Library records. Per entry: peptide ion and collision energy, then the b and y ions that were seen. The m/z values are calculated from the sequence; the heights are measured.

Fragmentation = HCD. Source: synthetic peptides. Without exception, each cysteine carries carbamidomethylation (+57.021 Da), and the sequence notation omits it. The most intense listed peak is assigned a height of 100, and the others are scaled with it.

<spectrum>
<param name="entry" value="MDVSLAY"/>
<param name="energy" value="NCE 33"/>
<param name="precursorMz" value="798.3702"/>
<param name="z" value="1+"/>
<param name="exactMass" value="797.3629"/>
<mzs>182.081 247.075 253.118 346.143 366.202 433.175 453.234 546.259 617.296</mzs>
<intensities>16 100 33 42 4 34 4 11 5</intensities>
<label>"y_1" "b_2" "y_2" "b_3" "y_3" "b_4" "y_4" "b_5" "b_6"</label>
</spectrum>

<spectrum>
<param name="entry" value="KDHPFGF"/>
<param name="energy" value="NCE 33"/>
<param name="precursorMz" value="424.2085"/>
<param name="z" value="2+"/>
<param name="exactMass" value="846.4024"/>
<mzs>166.086 223.108 244.129 341.669 370.176 381.188 467.229 478.241 625.309 682.331 719.315</mzs>
<intensities>100 36 5 4 9 43 22 6 5 6 6</intensities>
<label>"y_1" "y_2" "b_2" "b_6++" "y_3" "b_3" "y_4" "b_4" "b_5" "b_6" "y_6"</label>
</spectrum>

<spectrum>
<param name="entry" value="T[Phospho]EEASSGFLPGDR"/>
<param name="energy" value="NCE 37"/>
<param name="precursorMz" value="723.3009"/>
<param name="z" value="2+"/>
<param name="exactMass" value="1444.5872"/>
<mzs>175.119 290.146 311.064 347.167 440.106 444.220 557.304 704.373 761.394 848.426 935.458 1006.495 1135.538 1264.580</mzs>
<intensities>33 2 2 4 4 100 24 15 40 44 65 92 17 10</intensities>
<label>"y_1" "y_2" "b_2" "y_3" "b_3" "y_4" "y_5" "y_6" "y_7" "y_8" "y_9" "y_10" "y_11" "y_12"</label>
</spectrum>

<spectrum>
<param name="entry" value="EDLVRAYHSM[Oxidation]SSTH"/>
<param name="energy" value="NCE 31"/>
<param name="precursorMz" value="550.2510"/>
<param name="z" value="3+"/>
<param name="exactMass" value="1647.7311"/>
<mzs>156.077 245.077 257.124 333.132 344.156 358.161 401.661 431.188 457.229 483.193 492.749 536.265 578.224 596.762 609.782 613.330 646.296 653.298 665.256 684.367 696.814 702.838 747.338 760.352 802.315 847.431 984.490</mzs>
<intensities>100 15 11 5 5 5 15 13 2 2 31 18 7 5 11 4 15 7 31 9 5 18 9 9 4 38 9</intensities>
<label>"y_1" "b_2" "y_2" "y_6++" "y_3" "b_3" "y_7++" "y_4" "b_4" "y_8++" "b_8++" "b_9++" "y_5" "y_10++" "b_10++" "b_5" "y_11++" "b_11++" "y_6" "b_6" "b_12++" "y_12++" "b_13++" "y_13++" "y_7" "b_7" "b_8"</label>
</spectrum>

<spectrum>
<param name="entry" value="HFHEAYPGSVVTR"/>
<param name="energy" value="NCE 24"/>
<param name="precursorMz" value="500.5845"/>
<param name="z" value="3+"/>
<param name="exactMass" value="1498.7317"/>
<mzs>276.122 276.167 311.640 358.208 375.235 393.172 439.740 441.698 470.209 474.303 513.725 551.236 561.336 618.357 622.273 715.410 785.337 878.473</mzs>
<intensities>5 1 24 100 6 30 7 4 3 3 2 1 4 9 13 26 17 1</intensities>
<label>"b_4++" "y_2" "b_5++" "y_7++" "y_3" "b_6++" "y_8++" "b_7++" "b_8++" "y_4" "b_9++" "b_4" "y_5" "y_6" "b_5" "y_7" "b_6" "y_8"</label>
</spectrum>

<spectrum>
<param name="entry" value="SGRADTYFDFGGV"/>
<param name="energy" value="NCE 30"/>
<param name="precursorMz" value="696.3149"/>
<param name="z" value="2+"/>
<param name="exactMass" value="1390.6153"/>
<mzs>118.086 175.108 232.129 301.162 372.199 376.172 379.198 449.706 487.226 494.225 507.220 580.754 588.274 609.265 637.775 641.293 751.337 898.405 1013.432 1160.501 1217.522 1274.544</mzs>
<intensities>26 29 25 3 1 3 15 3 14 3 21 2 11 4 4 2 36 26 100 26 17 13</intensities>
<label>"y_1" "y_2" "y_3" "b_3" "b_4" "b_7++" "y_4" "b_8++" "b_5" "y_5" "b_9++" "b_10++" "b_6" "b_11++" "b_12++" "y_6" "b_7" "b_8" "b_9" "b_10" "b_11" "b_12"</label>
</spectrum>

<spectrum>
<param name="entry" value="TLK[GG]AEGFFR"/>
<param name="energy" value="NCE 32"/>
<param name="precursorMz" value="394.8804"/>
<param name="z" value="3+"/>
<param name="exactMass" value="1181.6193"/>
<mzs>175.119 215.139 229.142 235.132 322.187 329.182 457.277 469.256 484.751 526.277 541.293 655.320 726.357</mzs>
<intensities>37 15 4 4 54 2 6 20 4 100 2 51 63</intensities>
<label>"y_1" "b_2" "b_3++" "y_3++" "y_2" "b_5++" "b_3" "y_3" "y_7++" "y_4" "y_8++" "y_5" "y_6"</label>
</spectrum>

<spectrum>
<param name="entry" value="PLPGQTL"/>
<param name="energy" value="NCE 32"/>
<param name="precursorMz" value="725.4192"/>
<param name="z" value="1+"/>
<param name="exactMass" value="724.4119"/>
<mzs>132.102 211.144 233.150 361.208 365.218 418.230 493.277 515.282 594.325 628.366</mzs>
<intensities>2 7 3 4 1 1 4 100 4 10</intensities>
<label>"y_1" "b_2" "y_2" "y_3" "b_4" "y_4" "b_5" "y_5" "b_6" "y_6"</label>
</spectrum>

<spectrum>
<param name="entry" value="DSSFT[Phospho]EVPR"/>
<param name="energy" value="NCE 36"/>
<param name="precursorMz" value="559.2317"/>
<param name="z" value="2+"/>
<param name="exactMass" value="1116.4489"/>
<mzs>175.119 203.066 272.172 290.098 371.240 414.686 500.283 681.297 828.365 915.397</mzs>
<intensities>35 18 100 4 67 4 55 4 3 5</intensities>
<label>"y_1" "b_2" "y_2" "b_3" "y_3" "y_6++" "y_4" "y_5" "y_6" "y_7"</label>
</spectrum>

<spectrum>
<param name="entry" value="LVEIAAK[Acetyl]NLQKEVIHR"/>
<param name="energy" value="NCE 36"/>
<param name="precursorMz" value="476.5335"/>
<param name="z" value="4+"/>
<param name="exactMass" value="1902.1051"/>
<mzs>156.593 175.119 213.160 312.178 342.202 391.238 425.262 455.267 483.616 511.809 524.330 568.830 653.373 653.883 689.402 690.398 724.920 781.468 909.526 1022.611 1136.653</mzs>
<intensities>3 57 51 42 20 5 50 5 6 14 50 35 57 69 77 7 100 71 51 26 35</intensities>
<label>"y_2++" "y_1" "b_2" "y_2" "b_3" "y_6++" "y_3" "y_7++" "y_12+++" "y_8++" "y_4" "y_9++" "y_5" "y_10++" "y_11++" "b_12++" "y_12++" "y_6" "y_7" "y_8" "y_9"</label>
</spectrum>

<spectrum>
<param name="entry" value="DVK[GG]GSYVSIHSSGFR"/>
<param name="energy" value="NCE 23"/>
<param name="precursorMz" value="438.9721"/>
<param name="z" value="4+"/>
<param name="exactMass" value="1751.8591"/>
<mzs>175.119 215.103 229.124 257.635 297.487 301.151 330.510 345.670 379.209 382.682 384.865 402.212 413.875 432.883 445.728 457.241 466.241 495.262 513.595 514.262 546.618 553.273 576.793 601.294 620.309 648.820 690.332 764.357 890.448</mzs>
<intensities>2 17 9 1 1 2 7 22 2 2 6 9 2 2 89 5 4 81 100 31 3 16 40 7 9 26 10 12 4</intensities>
<label>"y_1" "b_2" "b_3++" "b_4++" "y_8+++" "b_5++" "y_9+++" "y_6++" "y_3" "b_6++" "y_10+++" "y_7++" "y_11+++" "y_12+++" "y_8++" "b_3" "y_4" "y_9++" "y_13+++" "b_4" "y_14+++" "y_5" "y_10++" "b_5" "y_11++" "y_12++" "y_6" "b_6" "y_8"</label>
</spectrum>